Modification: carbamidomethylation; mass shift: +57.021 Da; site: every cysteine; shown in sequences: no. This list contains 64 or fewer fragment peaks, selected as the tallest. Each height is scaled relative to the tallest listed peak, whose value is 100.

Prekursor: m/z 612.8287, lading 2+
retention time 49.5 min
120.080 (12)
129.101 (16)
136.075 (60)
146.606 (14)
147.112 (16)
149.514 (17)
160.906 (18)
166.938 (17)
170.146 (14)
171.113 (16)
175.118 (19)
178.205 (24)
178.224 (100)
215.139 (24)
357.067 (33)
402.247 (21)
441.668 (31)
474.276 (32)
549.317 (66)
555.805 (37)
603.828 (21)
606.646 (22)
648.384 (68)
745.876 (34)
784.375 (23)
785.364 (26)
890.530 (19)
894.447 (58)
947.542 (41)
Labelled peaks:
175.118  y1 +R
402.247  y3 +QV
549.317  y4 +F
648.384  y5 +V
890.530  y6 +K[+114.0429]
947.542  y7 +G
474.276  y7^2
555.805  y8^2 +Y
603.828  prec-H2O^2
120.080  imm F
136.075  imm Y
Peptide call: GGYGK[+114.0429]VFQVR [99%]
Calculated monoisotopic mass: 1223.6411 Da | Precursor error: +1.4 ppm | Explained intensity: 44% | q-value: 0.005 | Neutral mass: 1223.643 Da | Order not shown by the fragments: Q8-V9

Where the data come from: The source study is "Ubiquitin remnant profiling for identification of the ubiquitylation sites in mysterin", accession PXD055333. The sample was sourced from Homo sapiens. Experimental condition: strain: HEK293T; material: cells; genotype: mysterin wild type overexpression; extract: K-ε-GG ubiquitin remnant peptide enrichment. The digesting enzyme was trypsin. Spectra were recorded on Orbitrap Fusion Lumos using HCD fragmentation.